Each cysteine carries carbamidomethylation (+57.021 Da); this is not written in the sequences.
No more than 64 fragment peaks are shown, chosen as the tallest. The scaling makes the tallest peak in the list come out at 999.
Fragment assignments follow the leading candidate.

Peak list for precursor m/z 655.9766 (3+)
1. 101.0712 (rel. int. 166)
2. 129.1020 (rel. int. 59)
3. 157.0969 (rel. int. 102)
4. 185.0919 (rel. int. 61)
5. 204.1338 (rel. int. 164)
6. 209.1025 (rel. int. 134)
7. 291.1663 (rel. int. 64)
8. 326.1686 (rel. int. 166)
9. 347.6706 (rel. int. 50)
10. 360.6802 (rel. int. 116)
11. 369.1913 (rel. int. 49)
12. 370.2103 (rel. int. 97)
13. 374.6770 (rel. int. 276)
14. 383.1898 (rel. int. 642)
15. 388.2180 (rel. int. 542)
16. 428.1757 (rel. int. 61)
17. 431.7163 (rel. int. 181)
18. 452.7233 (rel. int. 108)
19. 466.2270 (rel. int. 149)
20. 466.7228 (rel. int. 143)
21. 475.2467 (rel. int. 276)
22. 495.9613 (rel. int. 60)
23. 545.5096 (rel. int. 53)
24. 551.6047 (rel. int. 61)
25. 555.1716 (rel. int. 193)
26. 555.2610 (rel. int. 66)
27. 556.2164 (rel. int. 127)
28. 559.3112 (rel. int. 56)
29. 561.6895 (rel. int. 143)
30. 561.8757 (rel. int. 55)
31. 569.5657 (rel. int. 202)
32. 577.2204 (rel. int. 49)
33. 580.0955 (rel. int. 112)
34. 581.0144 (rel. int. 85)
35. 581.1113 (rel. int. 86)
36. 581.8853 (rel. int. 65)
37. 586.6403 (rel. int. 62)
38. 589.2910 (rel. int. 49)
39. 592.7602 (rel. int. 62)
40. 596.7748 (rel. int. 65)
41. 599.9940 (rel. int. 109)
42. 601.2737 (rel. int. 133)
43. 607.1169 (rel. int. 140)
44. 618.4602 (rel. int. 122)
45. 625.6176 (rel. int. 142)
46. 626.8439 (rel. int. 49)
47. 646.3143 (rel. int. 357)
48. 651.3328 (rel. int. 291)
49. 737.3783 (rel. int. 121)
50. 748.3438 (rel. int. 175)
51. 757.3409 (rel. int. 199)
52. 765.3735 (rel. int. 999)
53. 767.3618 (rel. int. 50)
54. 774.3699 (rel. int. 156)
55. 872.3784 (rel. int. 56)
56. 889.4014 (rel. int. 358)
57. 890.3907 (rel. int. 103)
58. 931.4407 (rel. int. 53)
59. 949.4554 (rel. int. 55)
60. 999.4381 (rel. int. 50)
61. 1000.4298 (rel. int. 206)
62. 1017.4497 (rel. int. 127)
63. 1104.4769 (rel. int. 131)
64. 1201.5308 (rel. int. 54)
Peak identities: b7 (765.3735), b7(2+) (383.1898), y4 (388.2180), y9 (889.4014), y7 (646.3143), b6 (651.3328), y5 (475.2467), b7-NH3(2+) (374.6770), y10-NH3 (1000.4298), y8-NH3 (757.3409), b8(2+) (431.7163), b7-NH3 (748.3438), imm(Q) (101.0712), b6(2+) (326.1686), y2 (204.1338), y8 (774.3699), b9-H2O(2+) (466.2270), b9-NH3(2+) (466.7228), b2 (209.1025), y12(2+) (601.2737), y11 (1104.4769), y10 (1017.4497), a7 (737.3783), int(PS-CO) (157.0969), y4-H2O (370.2103), b11(2+) (596.7748), y3 (291.1663), y12-NH3(2+) (592.7602), int(PS) (185.0919), int(PSQD) (428.1757), y1-H2O (129.1020), y9-NH3 (872.3784), b9 (949.4554), y12 (1201.5308), b9-H2O (931.4407), y10-H2O (999.4381), y6 (589.2910)
Candidate sequences:
1) AHRGTQNPSQDQGNSPSGK [almost certain]
Chemical formula: C77H124N30O31
Error: +1.6 ppm
Intensity explained: 74%
Backbone bonds with an ion: 13 of 18
Species: Homo sapiens
Residues the ladder does not order: A1-H2, R3-Q6, G18-K19

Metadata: Source species: Homo sapiens. Experimental condition: material: ejaculated spermatozoa. Protease for the digest: trypsin. Fragmentation method: HCD.